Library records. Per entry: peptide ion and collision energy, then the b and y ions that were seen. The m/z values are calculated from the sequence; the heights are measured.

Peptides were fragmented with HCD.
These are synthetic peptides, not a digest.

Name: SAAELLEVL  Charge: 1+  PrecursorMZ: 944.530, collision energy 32
359.156 (1.00) <b4>
472.240 (1.00) <b5>
585.324 (0.48) <b6>
714.367 (0.42) <b7>
230.114 (0.31) <b3>
132.102 (0.13) <y1>
159.076 (0.12) <b2>
231.170 (0.12) <y2>

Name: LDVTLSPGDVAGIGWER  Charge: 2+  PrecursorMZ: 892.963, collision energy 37
1156.575 (1.00) <y11>
1243.607 (0.49) <y12>
887.473 (0.48) <y8>
175.119 (0.40) <y1>
229.118 (0.35) <b2>
788.405 (0.21) <y7>
547.262 (0.17) <y4>
717.368 (0.16) <y6>
429.234 (0.12) <b4>
1059.522 (0.11) <y10>
1356.691 (0.11) <y13>
328.187 (0.08) <b3>
1457.738 (0.07) <y14>
660.346 (0.06) <y5>
1002.500 (0.06) <y9>
304.162 (0.04) <y2>
490.241 (0.04) <y3>

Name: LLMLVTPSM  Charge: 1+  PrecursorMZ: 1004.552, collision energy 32
358.216 (1.00) <b3>
227.175 (0.64) <b2>
334.143 (0.64) <y3>
435.191 (0.43) <y4>
471.300 (0.33) <b4>
237.090 (0.13) <y2>
671.416 (0.09) <b6>
570.368 (0.08) <b5>

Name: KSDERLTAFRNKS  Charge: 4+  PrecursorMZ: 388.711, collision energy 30
407.895 (1.00) <y10+++>
475.248 (0.96) <y12+++>
668.852 (0.58) <y11++>
659.847 (0.51) <b11++>
402.219 (0.35) <b10+++>
106.050 (0.33) <y1>
446.237 (0.28) <y11+++>
611.339 (0.21) <y10++>
331.161 (0.20) <b3>
651.357 (0.19) <y5>
722.394 (0.16) <y6>
440.234 (0.12) <b11+++>
504.289 (0.12) <y4>
602.825 (0.09) <b10++>
364.881 (0.08) <y9+++>
546.817 (0.07) <y9++>
823.442 (0.06) <y7>
234.145 (0.05) <y2>
326.182 (0.05) <y5++>
412.225 (0.05) <y7++>
468.767 (0.05) <y8++>
361.701 (0.04) <y6++>
524.775 (0.04) <b9++>

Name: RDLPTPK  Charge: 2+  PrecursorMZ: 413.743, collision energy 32
583.320 (1.00) <b5>
244.166 (0.91) <y2>
385.219 (0.43) <b3>
147.113 (0.21) <y1>
272.135 (0.17) <b2>
241.640 (0.03) <b4++>
345.213 (0.03) <y3>
482.272 (0.03) <b4>
292.164 (0.02) <b5++>
680.373 (0.02) <b6>
340.690 (0.01) <b6++>
442.266 (0.01) <y4>

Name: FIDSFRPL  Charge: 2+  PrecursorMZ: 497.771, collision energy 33
734.383 (1.00) <y6>
619.356 (0.28) <y5>
847.467 (0.11) <y7>
229.155 (0.06) <y2>
261.160 (0.06) <b2>
532.324 (0.05) <y4>
385.256 (0.03) <y3>
766.388 (0.02) <b6>

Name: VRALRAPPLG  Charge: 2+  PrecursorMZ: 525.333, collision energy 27
383.229 (1.00) <y4>
794.488 (0.65) <y8>
487.817 (0.42) <b9++>
667.436 (0.33) <b6>
256.177 (0.24) <b2>
596.399 (0.18) <b5>
454.266 (0.16) <y5>
286.176 (0.10) <y3>
475.798 (0.10) <y9++>
723.451 (0.10) <y7>
334.222 (0.09) <b6++>
431.275 (0.07) <b8++>
440.298 (0.07) <b4>
298.703 (0.06) <b5++>

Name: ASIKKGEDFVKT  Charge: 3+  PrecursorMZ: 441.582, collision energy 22
120.066 (1.00) <y1>
602.340 (0.36) <b11++>
415.224 (0.32) <b8++>
159.076 (0.28) <b2>
582.835 (0.21) <y10++>
248.160 (0.18) <y2>
626.351 (0.14) <y11++>
538.293 (0.12) <b10++>
526.293 (0.10) <y9++>
357.711 (0.09) <b7++>
494.297 (0.06) <y4>
347.229 (0.05) <y3>
488.759 (0.04) <b9++>
462.245 (0.03) <y8++>
609.324 (0.03) <y5>
247.652 (0.02) <y4++>
293.190 (0.01) <b6++>
305.166 (0.01) <y5++>
714.414 (0.01) <b7>
795.388 (0.01) <y7>
829.441 (0.01) <b8>

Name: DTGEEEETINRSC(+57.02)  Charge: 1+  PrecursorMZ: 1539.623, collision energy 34
1424.596 (1.00) <y12>
750.356 (0.59) <y6>
879.399 (0.48) <y7>
1008.441 (0.43) <y8>
1137.484 (0.34) <y9>
649.309 (0.17) <y5>
1274.550 (0.17) <b11>
891.321 (0.16) <b8>
790.274 (0.15) <b7>
536.225 (0.14) <y4>
661.231 (0.14) <b6>
422.182 (0.13) <y3>
1361.582 (0.13) <b12>
532.189 (0.10) <b5>
1323.548 (0.10) <y11>
403.146 (0.07) <b4>
266.081 (0.04) <y2>
1004.405 (0.03) <b9>
1118.448 (0.03) <b10>
1266.527 (0.03) <y10>

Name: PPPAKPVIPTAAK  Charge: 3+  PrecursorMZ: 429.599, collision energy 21
595.369 (1.00) <y12++>
487.287 (0.88) <y5>
546.842 (0.62) <y11++>
400.755 (0.53) <b8++>
398.750 (0.43) <y8++>
344.213 (0.21) <b7++>
491.298 (0.21) <b5>
600.372 (0.20) <y6>
796.493 (0.19) <y8>
244.147 (0.16) <y5++>
195.113 (0.11) <b2>
699.440 (0.08) <y7>
294.679 (0.07) <b6++>
570.842 (0.07) <b12++>
800.503 (0.07) <b8>
147.113 (0.06) <y1>
363.203 (0.05) <b4>
535.324 (0.04) <b11++>
246.152 (0.03) <b5++>
300.689 (0.03) <y6++>
390.235 (0.03) <y4>
687.419 (0.03) <b7>
218.150 (0.02) <y2>
289.187 (0.01) <y3>
462.797 (0.01) <y9++>

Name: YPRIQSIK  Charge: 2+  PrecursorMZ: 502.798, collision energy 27
858.483 (1.00) <b7>
147.113 (0.86) <y1>
745.399 (0.65) <b6>
373.203 (0.30) <b6++>
421.266 (0.27) <y7++>
658.367 (0.19) <b5>
260.197 (0.14) <y2>
347.229 (0.11) <y3>
841.525 (0.08) <y7>
329.687 (0.05) <b5++>
429.745 (0.05) <b7++>
744.473 (0.05) <y6>
372.740 (0.03) <y6++>
417.224 (0.03) <b3>
588.372 (0.03) <y5>

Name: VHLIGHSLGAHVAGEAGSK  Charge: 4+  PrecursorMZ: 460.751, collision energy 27
619.305 (1.00) <y7>
535.290 (0.82) <y17+++>
237.135 (0.64) <b2>
561.812 (0.52) <b11++>
548.267 (0.49) <y6>
592.307 (0.49) <y13++>
374.877 (0.38) <b11+++>
689.347 (0.33) <y15++>
580.976 (0.31) <y18+++>
718.373 (0.26) <y8>
492.249 (0.23) <y11++>
329.195 (0.22) <b6++>
497.595 (0.22) <y16+++>
548.791 (0.22) <y12++>
493.283 (0.20) <b10++>
362.203 (0.19) <y4>
459.901 (0.19) <y15+++>
350.219 (0.16) <b3>
431.579 (0.12) <b13+++>
985.558 (0.12) <b10>
372.711 (0.11) <b7++>
428.220 (0.11) <y9++>
147.113 (0.10) <y1>
407.900 (0.10) <b12+++>
745.889 (0.10) <y16++>
359.690 (0.09) <y8++>
440.893 (0.09) <y14+++>
291.166 (0.08) <y3>
520.324 (0.08) <b5>
536.286 (0.08) <b17+++>
234.145 (0.06) <y2>
457.764 (0.05) <b9++>
493.600 (0.05) <b15+++>
517.279 (0.05) <b16+++>
855.432 (0.05) <y9>
491.246 (0.04) <y5>
565.297 (0.04) <b18+++>
657.383 (0.04) <b6>
660.836 (0.04) <y14++>
463.738 (0.03) <y10++>
775.415 (0.03) <b16++>
803.926 (0.03) <b17++>
983.490 (0.03) <y11>
395.207 (0.02) <y13+++>
429.253 (0.02) <b8++>
611.346 (0.02) <b12++>
646.865 (0.02) <b13++>
739.897 (0.02) <b15++>
1096.575 (0.02) <y12>
463.303 (0.01) <b4>
675.375 (0.01) <b14++>
914.521 (0.01) <b9>
1183.607 (0.01) <y13>

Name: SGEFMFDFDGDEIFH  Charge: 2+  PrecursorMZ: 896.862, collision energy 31
274.103 (1.00) <b3>
303.145 (0.54) <y2>
1241.511 (0.51) <y10>
421.172 (0.49) <b4>
156.077 (0.43) <y1>
1094.443 (0.40) <y9>
717.320 (0.30) <y6>
979.416 (0.29) <y8>
145.061 (0.25) <b2>
832.347 (0.25) <y7>
552.212 (0.16) <b5>
1372.551 (0.16) <y11>
416.229 (0.15) <y3>
545.272 (0.13) <y4>
699.281 (0.06) <b6>
660.299 (0.05) <y5>
814.308 (0.04) <b7>
1519.620 (0.04) <y12>
621.259 (0.02) <y10++>
686.779 (0.01) <y11++>

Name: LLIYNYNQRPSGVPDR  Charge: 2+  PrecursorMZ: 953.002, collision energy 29
175.119 (1.00) <y1>
1730.886 (0.48) <b15>
727.373 (0.42) <y7>
227.175 (0.35) <b2>
387.199 (0.34) <y3>
1518.806 (0.16) <b13>
1178.632 (0.13) <b9>
340.259 (0.11) <b3>
644.823 (0.07) <y11++>
543.289 (0.06) <y5>
783.376 (0.06) <y13++>
839.918 (0.05) <y14++>
506.270 (0.04) <y9++>
896.460 (0.04) <y15++>
780.429 (0.03) <b6>
290.146 (0.02) <y2>
486.267 (0.02) <y4>
503.323 (0.02) <b4>
630.321 (0.02) <y6>
701.845 (0.02) <y12++>